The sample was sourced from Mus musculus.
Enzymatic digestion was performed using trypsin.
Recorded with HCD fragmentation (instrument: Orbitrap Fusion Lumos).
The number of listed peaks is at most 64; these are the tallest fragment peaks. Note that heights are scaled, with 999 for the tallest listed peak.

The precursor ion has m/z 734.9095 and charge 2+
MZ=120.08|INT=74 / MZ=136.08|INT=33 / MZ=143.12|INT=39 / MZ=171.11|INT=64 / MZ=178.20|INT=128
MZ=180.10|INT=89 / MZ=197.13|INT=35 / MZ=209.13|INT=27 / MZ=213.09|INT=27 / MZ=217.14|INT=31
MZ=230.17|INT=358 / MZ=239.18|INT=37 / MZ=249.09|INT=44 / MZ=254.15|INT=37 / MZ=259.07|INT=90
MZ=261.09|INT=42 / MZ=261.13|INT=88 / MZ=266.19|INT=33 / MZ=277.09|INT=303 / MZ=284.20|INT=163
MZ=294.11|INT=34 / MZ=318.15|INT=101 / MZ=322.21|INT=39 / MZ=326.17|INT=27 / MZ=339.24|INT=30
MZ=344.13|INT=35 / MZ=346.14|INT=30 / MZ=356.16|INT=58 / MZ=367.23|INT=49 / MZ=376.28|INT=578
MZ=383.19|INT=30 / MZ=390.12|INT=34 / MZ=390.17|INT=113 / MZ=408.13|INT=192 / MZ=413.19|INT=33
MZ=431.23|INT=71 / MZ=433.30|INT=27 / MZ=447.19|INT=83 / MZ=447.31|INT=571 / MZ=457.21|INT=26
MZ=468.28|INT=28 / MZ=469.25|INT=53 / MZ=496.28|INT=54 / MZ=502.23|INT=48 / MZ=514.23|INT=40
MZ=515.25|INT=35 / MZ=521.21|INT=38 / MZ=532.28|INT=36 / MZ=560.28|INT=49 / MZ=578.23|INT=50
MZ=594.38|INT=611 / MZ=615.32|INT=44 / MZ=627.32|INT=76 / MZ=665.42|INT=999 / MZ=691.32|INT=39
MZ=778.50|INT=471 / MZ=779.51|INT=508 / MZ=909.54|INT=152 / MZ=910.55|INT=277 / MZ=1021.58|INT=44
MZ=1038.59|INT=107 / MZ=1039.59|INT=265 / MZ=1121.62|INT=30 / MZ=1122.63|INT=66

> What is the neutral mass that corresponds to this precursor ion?
1467.804 Da, obtained as 2 × (m/z − 1.00728).

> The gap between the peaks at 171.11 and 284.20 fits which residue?
The residue matching the gap of 113.09 is leucine or isoleucine (L/I), residue mass 113.08.

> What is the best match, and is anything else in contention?
LGLM(ox)EMIAFAK(tmt) [0.99]

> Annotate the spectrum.
120.08	immonium F
143.12	a2
171.11	b2
230.17	tag ion
249.09	internal M(ox)E-CO
259.07	internal M(ox)E-H2O
261.09	internal EM
261.13	internal LM(ox)
266.19	b3-H2O
277.09	internal M(ox)E
284.20	b3
318.15	internal GLM(ox)
367.23	b4-CH4SO
376.28	y1
390.12	internal M(ox)EM-H2O
390.17	internal LM(ox)E
408.13	internal M(ox)EM
431.23	b4
447.19	internal GLM(ox)E
447.31	y2
496.28	b5-CH4SO
521.21	internal LM(ox)EM
532.28	a5
560.28	b5
594.38	y3
627.32	b6-CH4SO
665.42	y4
691.32	b6
778.50	y5
909.54	y6
1038.59	y7
1121.62	y8-CH4SO

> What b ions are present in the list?
b2, b3, b4, b5 and b6.

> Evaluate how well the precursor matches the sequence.
Referenced to the computed m/z of 734.9089, the error is +0.8 ppm.

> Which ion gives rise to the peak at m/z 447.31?
m/z 447.31 is due to y2, that is, the last 2 residues (AK), charge 1+.

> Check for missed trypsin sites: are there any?
None.